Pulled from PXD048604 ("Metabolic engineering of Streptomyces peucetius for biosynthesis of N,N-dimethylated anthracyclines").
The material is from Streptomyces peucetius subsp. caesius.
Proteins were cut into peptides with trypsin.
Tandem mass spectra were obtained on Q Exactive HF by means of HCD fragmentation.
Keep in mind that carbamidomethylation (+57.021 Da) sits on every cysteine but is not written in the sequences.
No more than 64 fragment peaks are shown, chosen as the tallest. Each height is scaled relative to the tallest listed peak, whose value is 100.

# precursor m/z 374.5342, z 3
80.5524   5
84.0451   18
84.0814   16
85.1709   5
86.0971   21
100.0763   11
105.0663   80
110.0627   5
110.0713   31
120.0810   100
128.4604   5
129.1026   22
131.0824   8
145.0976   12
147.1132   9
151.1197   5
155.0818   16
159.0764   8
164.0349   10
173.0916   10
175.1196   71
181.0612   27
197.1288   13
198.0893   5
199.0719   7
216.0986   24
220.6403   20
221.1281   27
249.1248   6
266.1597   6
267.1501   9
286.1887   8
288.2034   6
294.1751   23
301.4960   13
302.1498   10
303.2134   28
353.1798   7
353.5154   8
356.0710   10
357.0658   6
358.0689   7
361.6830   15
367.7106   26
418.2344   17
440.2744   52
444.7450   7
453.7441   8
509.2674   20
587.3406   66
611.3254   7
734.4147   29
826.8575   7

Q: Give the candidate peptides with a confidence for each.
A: SQATFFHKR, probability 0.99

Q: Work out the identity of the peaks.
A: y1 = 175.12; y2 = 303.21; y3 = 440.27; y3^2 = 220.64; y4 = 587.34; y4^2 = 294.18; y5 = 734.41; y5^2 = 367.71; y6^2 = 418.23; b2 = 216.10; y2-NH3 = 286.19; y7-H2O^2 = 444.75; y8-NH3^2 = 509.27; b2-H2O = 198.09; b2-NH3 = 199.07; int. AT-CO = 145.10; int. AT-H2O = 155.08; int. AT = 173.09; int. TF-CO = 221.13; int. TF = 249.12; int. HK = 266.16; imm. Q-NH3 = 84.05; imm. K-NH3 = 84.08; imm. H = 110.07; imm. F = 120.08

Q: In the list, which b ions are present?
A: b2.

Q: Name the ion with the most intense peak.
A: At m/z 120.0810 the ion is imm. F, which denotes the immonium ion of phenylalanine.

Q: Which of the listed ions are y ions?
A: y1, y2, y3, y4, y5 and y6.